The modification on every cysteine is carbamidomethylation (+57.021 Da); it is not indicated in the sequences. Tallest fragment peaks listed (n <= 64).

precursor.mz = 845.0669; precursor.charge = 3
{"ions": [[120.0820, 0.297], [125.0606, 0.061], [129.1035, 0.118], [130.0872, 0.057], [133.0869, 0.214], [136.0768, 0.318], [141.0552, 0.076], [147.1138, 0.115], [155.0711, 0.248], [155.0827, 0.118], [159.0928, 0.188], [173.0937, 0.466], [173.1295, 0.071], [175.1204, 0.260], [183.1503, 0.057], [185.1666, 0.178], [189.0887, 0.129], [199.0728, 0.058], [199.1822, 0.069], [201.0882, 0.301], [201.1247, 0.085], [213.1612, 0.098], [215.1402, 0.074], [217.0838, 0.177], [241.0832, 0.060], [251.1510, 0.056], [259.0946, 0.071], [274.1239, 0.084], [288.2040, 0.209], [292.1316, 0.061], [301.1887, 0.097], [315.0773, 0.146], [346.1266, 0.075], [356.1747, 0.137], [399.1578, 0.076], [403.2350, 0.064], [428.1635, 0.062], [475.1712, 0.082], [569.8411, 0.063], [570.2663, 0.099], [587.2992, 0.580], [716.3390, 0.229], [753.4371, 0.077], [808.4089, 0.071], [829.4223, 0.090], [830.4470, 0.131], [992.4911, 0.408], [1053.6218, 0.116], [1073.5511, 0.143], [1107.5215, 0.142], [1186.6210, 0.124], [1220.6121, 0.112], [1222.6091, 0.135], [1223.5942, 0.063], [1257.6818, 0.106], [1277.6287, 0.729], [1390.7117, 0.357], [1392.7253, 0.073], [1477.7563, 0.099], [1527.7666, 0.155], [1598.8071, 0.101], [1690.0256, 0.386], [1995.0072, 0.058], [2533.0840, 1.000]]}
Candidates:
#1 AESEEEIFAHLGLDYIEPWER, probability 99%
Formula: C115H165N27O38
Calculated mass: 2532.1809 Da
Share of listed intensity explained: 53%
Backbone bonds with an ion: 12 of 20
Source protein: DNA nucleotidylexotransferase (DNTT, P04053)
Protein's organism: Homo sapiens
Neutral mass: 2532.179 Da
Residues whose order the peaks leave open: A1-E2, S3-F8, P18-E20
Labelled peaks: 1277.6287 is y(10), 587.2992 is y(4), 173.0937 is a(2), 992.4911 is y(7), 1390.7117 is y(11), 136.0768 is imm(Y), 201.0882 is b(2), 120.0820 is imm(F), 175.1204 is y(1), 716.3390 is y(5), 159.0928 is imm(W), 217.0838 is internal ES, 1527.7666 is y(12), 1107.5215 is y(8), 356.1747 is internal FAH, 189.0887 is internal ES-CO, 1220.6121 is y(9), 1598.8071 is y(13), 570.2663 is y(4)-NH3, 829.4223 is y(6), 475.1712 is internal ESEE, 399.1578 is b(4)-H2O, 346.1266 is internal ESE, 259.0946 is internal EE, 241.0832 is internal EE-H2O, 199.0728 is internal ES-H2O, 251.1510 is internal HL

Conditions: Taxonomy: Homo sapiens. Recorded for this sample: strain: Jurkat clone E6-1; material: cells; medium: RPMI-1640 with 10% FBS. Enzyme: trypsin. Note that the instrument was Q Exactive. Processing: isotope clusters collapsed and converted to charge 1; other peaks left as measured.